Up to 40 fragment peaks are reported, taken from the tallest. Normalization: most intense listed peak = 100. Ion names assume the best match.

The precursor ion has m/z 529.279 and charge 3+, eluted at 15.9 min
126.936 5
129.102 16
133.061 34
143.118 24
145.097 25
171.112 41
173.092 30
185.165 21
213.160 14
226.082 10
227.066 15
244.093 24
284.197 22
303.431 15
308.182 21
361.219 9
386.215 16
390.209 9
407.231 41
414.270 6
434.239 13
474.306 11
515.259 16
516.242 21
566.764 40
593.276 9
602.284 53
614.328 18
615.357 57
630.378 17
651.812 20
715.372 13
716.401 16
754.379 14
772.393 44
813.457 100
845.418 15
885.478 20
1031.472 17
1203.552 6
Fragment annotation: [(390.21, "y4"), (615.36, "y6 +PK"), (308.18, "y6 2+"), (845.42, "y8 +DD"), (1031.47, "y10 +GE"), (516.24, "y10 2+"), (566.76, "y11 2+ +T"), (1203.55, "y12 +A"), (602.28, "y12 2+"), (651.81, "y13 2+ +V"), (171.11, "b2 +VA"), (284.20, "b3 +I"), (593.28, "y12-H2O 2+"), (143.12, "a2")]
Plausible peptides:
- VAIVATGEDDPKGTGR (near certain, 99%)
Backbone bonds with an ion: 8 of 15; Source protein: Catenin alpha-2 (CTNNA2, A0A2B4RTD9); Position in protein: 770-785; Protein's organism: Stylophora pistillata; Measured neutral mass: 1584.815 Da; Residues the ladder does not order: V1-A2, G7-E8, P11-K12, G13-R16

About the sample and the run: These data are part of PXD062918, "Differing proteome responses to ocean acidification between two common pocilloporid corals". Sample source (organism): Stylophora pistillata. Sample conditions: material: whole body tissue; treatment: seawater pCO2 ~940 ppm; time: 62 days; medium: seawater at 28 C; method: Q Exactive HF, label-free. The peptides come from proteins digested with trypsin. Fragmentation type: HCD.